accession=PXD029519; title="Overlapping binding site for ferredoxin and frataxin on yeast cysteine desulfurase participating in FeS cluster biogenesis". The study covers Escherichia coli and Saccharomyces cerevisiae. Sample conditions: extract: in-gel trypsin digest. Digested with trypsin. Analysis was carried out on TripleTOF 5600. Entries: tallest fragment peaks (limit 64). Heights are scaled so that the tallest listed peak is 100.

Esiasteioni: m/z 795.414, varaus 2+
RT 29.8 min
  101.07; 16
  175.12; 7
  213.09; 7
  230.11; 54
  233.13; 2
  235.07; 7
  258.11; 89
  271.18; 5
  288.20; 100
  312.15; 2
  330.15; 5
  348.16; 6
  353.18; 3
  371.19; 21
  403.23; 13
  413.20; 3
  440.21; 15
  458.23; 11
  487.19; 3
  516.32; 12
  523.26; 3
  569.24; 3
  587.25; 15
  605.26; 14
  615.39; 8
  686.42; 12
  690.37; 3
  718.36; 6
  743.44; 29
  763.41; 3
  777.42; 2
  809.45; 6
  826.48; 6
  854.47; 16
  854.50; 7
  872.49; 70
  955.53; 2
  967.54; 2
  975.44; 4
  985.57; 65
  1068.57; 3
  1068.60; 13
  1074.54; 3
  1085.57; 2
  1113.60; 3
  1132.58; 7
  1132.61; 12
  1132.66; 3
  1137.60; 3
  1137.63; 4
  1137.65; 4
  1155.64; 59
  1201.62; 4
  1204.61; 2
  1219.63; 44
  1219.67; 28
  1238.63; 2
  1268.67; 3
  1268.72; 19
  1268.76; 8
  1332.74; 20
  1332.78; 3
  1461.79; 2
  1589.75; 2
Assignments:
101.07	a1
175.12	y1
230.11	a2
235.07	SM[Oxidation] internal
258.11	b2
271.18	y2-NH3
288.20	y2
330.15	ISM[Oxidation]-H2O internal
348.16	ISM[Oxidation] internal
353.18	b3-H2O
371.19	b3
403.23	y3
440.21	b4-H2O
458.23	b4
516.32	y4
587.25	b5-H2O
605.26	b5
615.39	y5
686.42	y6
718.36	b6
743.44	y7
763.41	p-CH4SO^2+
854.47	y8-H2O
872.49	y8
967.54	y9-H2O
975.44	b9
985.57	y9
1068.60	y10-CH4SO
1132.61	y10
1201.62	y11-H2O
1219.63	y11
1238.63	b12-CH4SO
1268.72	y12-CH4SO
1332.74	y12
Peptide: [Carbamidomethyl]-AEISM[Oxidation]LEGAVLDIR - 0.60 / AE[Carbamidomethyl]ISM[Oxidation]LEGAVLDIR - 0.10
Neutral mass: 1588.813 Da